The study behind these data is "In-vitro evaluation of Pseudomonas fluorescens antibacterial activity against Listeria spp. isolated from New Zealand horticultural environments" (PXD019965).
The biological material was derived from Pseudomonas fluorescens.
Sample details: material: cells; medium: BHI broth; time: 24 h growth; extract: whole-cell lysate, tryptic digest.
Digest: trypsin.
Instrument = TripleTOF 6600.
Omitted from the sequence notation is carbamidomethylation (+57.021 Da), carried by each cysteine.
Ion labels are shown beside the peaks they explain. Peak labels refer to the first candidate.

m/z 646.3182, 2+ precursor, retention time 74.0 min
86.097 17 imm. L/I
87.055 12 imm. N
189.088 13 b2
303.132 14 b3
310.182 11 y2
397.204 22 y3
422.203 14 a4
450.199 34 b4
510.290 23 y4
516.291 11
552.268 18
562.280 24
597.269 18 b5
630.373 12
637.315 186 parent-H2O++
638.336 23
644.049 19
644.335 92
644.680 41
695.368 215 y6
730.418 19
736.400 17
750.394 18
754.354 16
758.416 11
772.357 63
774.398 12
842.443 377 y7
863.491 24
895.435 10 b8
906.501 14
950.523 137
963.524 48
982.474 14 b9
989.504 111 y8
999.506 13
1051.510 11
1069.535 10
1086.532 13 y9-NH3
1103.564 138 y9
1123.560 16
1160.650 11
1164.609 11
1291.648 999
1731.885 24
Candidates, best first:
1. STNFFGQLSYK [99%]
Modified residues: none
Mass error: -2.0 ppm
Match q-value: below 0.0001
Observed mass: 1290.622 Da
Residues the ladder does not order: S1-T2, G6-Q7, Y10-K11